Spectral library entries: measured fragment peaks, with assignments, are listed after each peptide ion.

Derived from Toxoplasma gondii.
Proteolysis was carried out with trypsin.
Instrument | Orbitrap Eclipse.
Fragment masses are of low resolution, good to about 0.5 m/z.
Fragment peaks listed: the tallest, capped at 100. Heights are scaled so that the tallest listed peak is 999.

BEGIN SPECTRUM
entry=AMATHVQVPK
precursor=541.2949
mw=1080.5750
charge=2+
mz	Int.	ion
84.06	402
86.07	90
101.10	66
127.09	252
129.12	999	y1-H2O
130.03	281
131.09	63
136.02	87
147.07	344	y1
155.02	75
170.09	81
171.11	93
175.11	350	a2
183.24	104
199.28	100
203.11	288	b2
211.18	108
212.12	182
213.19	103
218.20	143
226.15	94	y2-H2O
227.27	62
230.16	197
231.08	115
240.14	131
244.18	600	y2
246.24	70	a3
272.20	363
273.24	72
274.22	98	b3
301.28	235
302.17	98
303.24	137
320.95	163
339.14	125
340.19	139
343.24	98	y3
354.43	128	y6^2
357.27	211	b4-H2O
358.24	131
370.38	72
404.61	84
419.04	132
436.36	73
440.32	173
442.46	67
445.19	69
451.32	81
453.40	65	y4-H2O
464.36	101
472.36	67
476.91	109
482.05	70
491.33	625
492.39	89
500.36	114
502.50	79
506.00	194	y9^2
507.17	71
509.39	72
512.33	131	b5
515.22	65
521.37	88
522.51	73
523.57	144
524.36	65
532.13	505	precursor-H2O^2
532.89	121
537.43	78
550.46	218
551.45	123
565.33	117
570.47	114	y5
590.33	113
611.38	136	b6
636.42	165
639.51	77
640.46	165
641.47	219
645.41	82
705.40	108
706.40	134
707.57	185	y6
709.47	118
713.49	152
739.46	228	b7
770.41	116
789.40	75
808.53	154	y7
824.45	78
827.59	98
836.47	82
838.59	178	b8
839.51	80	b8 isotope
850.72	149
851.70	364
852.59	171
879.64	162	y8
880.70	80	y8 isotope
884.55	394
END SPECTRUM
ID confidence: confident